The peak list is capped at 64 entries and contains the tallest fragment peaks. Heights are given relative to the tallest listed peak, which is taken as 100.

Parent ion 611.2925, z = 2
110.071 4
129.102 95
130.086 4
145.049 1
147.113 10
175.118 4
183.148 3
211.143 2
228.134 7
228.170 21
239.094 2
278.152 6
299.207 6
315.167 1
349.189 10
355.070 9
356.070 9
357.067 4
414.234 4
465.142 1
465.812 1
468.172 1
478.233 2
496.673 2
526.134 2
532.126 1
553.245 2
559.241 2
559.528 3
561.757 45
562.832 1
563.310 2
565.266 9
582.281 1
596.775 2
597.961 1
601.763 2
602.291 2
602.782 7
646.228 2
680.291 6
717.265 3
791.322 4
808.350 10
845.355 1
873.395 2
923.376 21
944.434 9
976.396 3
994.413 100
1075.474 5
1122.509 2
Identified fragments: 147.113: y1, 278.152: y2, 349.189: y3, 478.233: y4, 565.266: y5, 680.291: y6, 808.350: y7, 923.376: y8, 994.413: y9, 1122.509: y10, 561.757: y10++, 228.170: b2, 299.207: b3, 414.234: b4, 873.395: b8, 944.434: b9, 1075.474: b10, 129.102: y1-H2O, 130.086: y1-NH3, 791.322: y7-NH3, 976.396: y9-H2O, 553.245: y10-NH3++, 211.143: b2-NH3, 602.291: p-H2O++, 602.782: p-NH3++, 315.167: internal-KAD
Best match: VKADQDSEAMK [almost certain, 99%]
Molecular formula: C49H84N14O20S | Theoretical neutral mass: 1220.5707 Da | Mass error: -0.2 ppm | Bond coverage: 10 of 10 | Protein: Talin-1 (TLN1, Q9Y490) | Organism: Homo sapiens | Neutral mass: 1220.570 Da | Residues the ladder does not order: none

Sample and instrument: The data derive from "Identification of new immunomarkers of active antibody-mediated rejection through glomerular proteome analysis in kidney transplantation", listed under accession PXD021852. The sample comes from Homo sapiens. Conditions of this sample: material: laser-microdissected glomeruli from FFPE kidney allograft biopsy. Digest: trypsin. Mass spectrometer used: Orbitrap Fusion Lumos.